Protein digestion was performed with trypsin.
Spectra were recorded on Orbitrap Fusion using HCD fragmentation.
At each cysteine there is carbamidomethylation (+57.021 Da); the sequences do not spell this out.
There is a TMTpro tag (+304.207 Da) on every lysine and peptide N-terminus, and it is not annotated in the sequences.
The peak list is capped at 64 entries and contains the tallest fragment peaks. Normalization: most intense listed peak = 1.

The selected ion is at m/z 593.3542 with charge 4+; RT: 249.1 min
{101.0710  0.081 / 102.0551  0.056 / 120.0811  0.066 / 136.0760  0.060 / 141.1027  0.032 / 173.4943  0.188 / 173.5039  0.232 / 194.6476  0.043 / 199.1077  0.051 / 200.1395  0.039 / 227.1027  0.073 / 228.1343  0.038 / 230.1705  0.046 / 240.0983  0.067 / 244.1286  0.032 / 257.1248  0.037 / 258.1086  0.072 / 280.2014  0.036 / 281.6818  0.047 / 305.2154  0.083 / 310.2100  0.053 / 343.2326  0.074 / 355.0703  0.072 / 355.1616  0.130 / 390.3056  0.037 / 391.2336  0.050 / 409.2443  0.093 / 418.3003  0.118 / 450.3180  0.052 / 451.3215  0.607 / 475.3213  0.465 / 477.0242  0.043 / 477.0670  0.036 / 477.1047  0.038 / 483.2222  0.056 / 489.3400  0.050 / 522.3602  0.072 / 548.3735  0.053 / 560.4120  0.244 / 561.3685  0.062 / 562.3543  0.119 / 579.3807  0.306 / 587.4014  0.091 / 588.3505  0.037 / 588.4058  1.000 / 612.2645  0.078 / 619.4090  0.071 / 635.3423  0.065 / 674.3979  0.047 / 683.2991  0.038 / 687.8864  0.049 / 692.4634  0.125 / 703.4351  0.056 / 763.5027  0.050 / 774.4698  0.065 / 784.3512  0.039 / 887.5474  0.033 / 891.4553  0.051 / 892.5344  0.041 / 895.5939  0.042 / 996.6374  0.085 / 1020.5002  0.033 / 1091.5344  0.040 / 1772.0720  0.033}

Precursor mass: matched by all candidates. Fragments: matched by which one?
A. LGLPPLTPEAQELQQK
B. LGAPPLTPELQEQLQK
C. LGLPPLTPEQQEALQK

C, i.e. LGLPPLTPEQQEALQK. Count of matched b and y ions: 8 for A, 5 for B and 10 for C.

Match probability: 99%
Explained peaks:
- 588.4058: b3
- 451.3215: y1
- 475.3213: b2
- 579.3807: y2
- 560.4120: a3
- 355.1616: internal PEQ
- 692.4634: y3
- 562.3543: y2-NH3
- 418.3003: b1
- 409.2443: internal PPLT
- 996.6374: b7
- 305.2154: intact tag
- 101.0710: Imm-Q
- 612.2645: internal PEQQE
- 227.1027: internal PE
- 258.1086: internal EQ
- 240.0983: internal EQ-H2O
- 635.3423: internal PPLTPE
- 561.3685: y2-H2O
- 102.0551: Imm-E
- 483.2222: internal PEQQ
- 199.1077: internal TP
- 763.5027: y4
- 687.8864: y9^2+
- 281.6818: y2-NH3^2+
- 895.5939: b6
- 683.2991: internal PEQQEA
- 257.1248: internal QQ
- 390.3056: a1